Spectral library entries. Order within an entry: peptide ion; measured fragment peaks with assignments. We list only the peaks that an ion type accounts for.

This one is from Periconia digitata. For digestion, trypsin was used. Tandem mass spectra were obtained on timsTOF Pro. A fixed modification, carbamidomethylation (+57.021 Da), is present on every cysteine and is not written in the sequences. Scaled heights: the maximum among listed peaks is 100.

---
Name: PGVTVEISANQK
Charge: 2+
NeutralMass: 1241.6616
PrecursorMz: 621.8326
ms2:
- MZ: 254.146
  rel_int: 2
  assignment: "b3+"
- MZ: 258.143
  rel_int: 1
  assignment: "y2-NH3+"
- MZ: 337.182
  rel_int: 6
  assignment: "b4-H2O+"
- MZ: 355.194
  rel_int: 4
  assignment: "b4+"
- MZ: 426.265
  rel_int: 1
  assignment: "a5+"
- MZ: 436.253
  rel_int: 3
  assignment: "b5-H2O+"
- MZ: 454.263
  rel_int: 3
  assignment: "b5+"
- MZ: 460.246
  rel_int: 2
  assignment: "y4+"
- MZ: 547.279
  rel_int: 12
  assignment: "y5+"
- MZ: 583.303
  rel_int: 9
  assignment: "b6+"
- MZ: 612.823
  rel_int: 2
  assignment: "precursor-H2O++"
- MZ: 643.331
  rel_int: 2
  assignment: "y6-NH3+"
- MZ: 660.361
  rel_int: 11
  assignment: "y6+"
- MZ: 696.385
  rel_int: 4
  assignment: "b7+"
- MZ: 783.424
  rel_int: 1
  assignment: "b8+"
- MZ: 789.405
  rel_int: 22
  assignment: "y7+"
- MZ: 854.462
  rel_int: 2
  assignment: "b9+"
- MZ: 888.472
  rel_int: 13
  assignment: "y8+"
- MZ: 968.497
  rel_int: 2
  assignment: "b10+"
- MZ: 972.490
  rel_int: 2
  assignment: "y9-NH3+"
- MZ: 989.522
  rel_int: 18
  assignment: "y9+"
- MZ: 1088.587
  rel_int: 3
  assignment: "y10+"
- MZ: 1145.608
  rel_int: 9
  assignment: "y11+"
- MZ: 1242.657
  rel_int: 100
  assignment: "precursor+"
Confidence in the match: confident, 99%

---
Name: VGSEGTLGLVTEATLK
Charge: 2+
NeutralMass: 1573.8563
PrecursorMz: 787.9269
ms2:
- MZ: 373.169
  rel_int: 1
  assignment: "b4+"
- MZ: 432.279
  rel_int: 3
  assignment: "y4+"
- MZ: 513.225
  rel_int: 3
  assignment: "b6-H2O+"
- MZ: 561.319
  rel_int: 3
  assignment: "y5+"
- MZ: 644.321
  rel_int: 6
  assignment: "b7+"
- MZ: 662.367
  rel_int: 5
  assignment: "y6+"
- MZ: 701.339
  rel_int: 3
  assignment: "b8+"
- MZ: 761.438
  rel_int: 9
  assignment: "y7+"
- MZ: 778.927
  rel_int: 5
  assignment: "precursor-H2O++"
- MZ: 779.423
  rel_int: 11
  assignment: "precursor-NH3++"
- MZ: 796.409
  rel_int: 1
  assignment: "b9-H2O+"
- MZ: 874.517
  rel_int: 3
  assignment: "y8+"
- MZ: 913.494
  rel_int: 1
  assignment: "b10+"
- MZ: 931.538
  rel_int: 18
  assignment: "y9+"
- MZ: 1418.768
  rel_int: 1
  assignment: "y14+"
- MZ: 1574.850
  rel_int: 100
  assignment: "precursor+"
Confidence in the match: confident, 99%

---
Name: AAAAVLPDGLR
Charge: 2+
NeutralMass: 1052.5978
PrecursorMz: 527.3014
ms2:
- MZ: 285.153
  rel_int: 4
  assignment: "b4+"
- MZ: 345.221
  rel_int: 9
  assignment: "y3+"
- MZ: 384.222
  rel_int: 10
  assignment: "b5+"
- MZ: 483.268
  rel_int: 4
  assignment: "y10-NH3++"
- MZ: 540.267
  rel_int: 5
  assignment: "y5-NH3+"
- MZ: 557.301
  rel_int: 100
  assignment: "y5+"
- MZ: 670.384
  rel_int: 79
  assignment: "y6+"
- MZ: 769.452
  rel_int: 66
  assignment: "y7+"
- MZ: 840.485
  rel_int: 37
  assignment: "y8+"
- MZ: 911.522
  rel_int: 29
  assignment: "y9+"
Confidence in the match: confident, 99%

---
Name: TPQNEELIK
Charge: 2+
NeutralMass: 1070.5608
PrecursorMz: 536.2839
ms2:
- MZ: 502.313
  rel_int: 3
  assignment: "y4+"
- MZ: 553.225
  rel_int: 4
  assignment: "b5-NH3+"
- MZ: 570.246
  rel_int: 3
  assignment: "b5+"
- MZ: 631.358
  rel_int: 7
  assignment: "y5+"
- MZ: 681.274
  rel_int: 2
  assignment: "b6-H2O+"
- MZ: 699.287
  rel_int: 10
  assignment: "b6+"
- MZ: 711.326
  rel_int: 10
  assignment: "int(PQNEEL)"
- MZ: 745.403
  rel_int: 27
  assignment: "y6+"
- MZ: 784.378
  rel_int: 3
  assignment: "a7+"
- MZ: 794.360
  rel_int: 6
  assignment: "b7-H2O+"
- MZ: 812.371
  rel_int: 18
  assignment: "b7+"
- MZ: 855.451
  rel_int: 4
  assignment: "y7-H2O+"
- MZ: 856.435
  rel_int: 14
  assignment: "y7-NH3+"
- MZ: 873.462
  rel_int: 32
  assignment: "y7+"
- MZ: 925.455
  rel_int: 3
  assignment: "b8+"
- MZ: 953.486
  rel_int: 6
  assignment: "y8-NH3+"
- MZ: 970.515
  rel_int: 100
  assignment: "y8+"
- MZ: 1071.558
  rel_int: 64
  assignment: "precursor+"
Confidence in the match: confident, 99%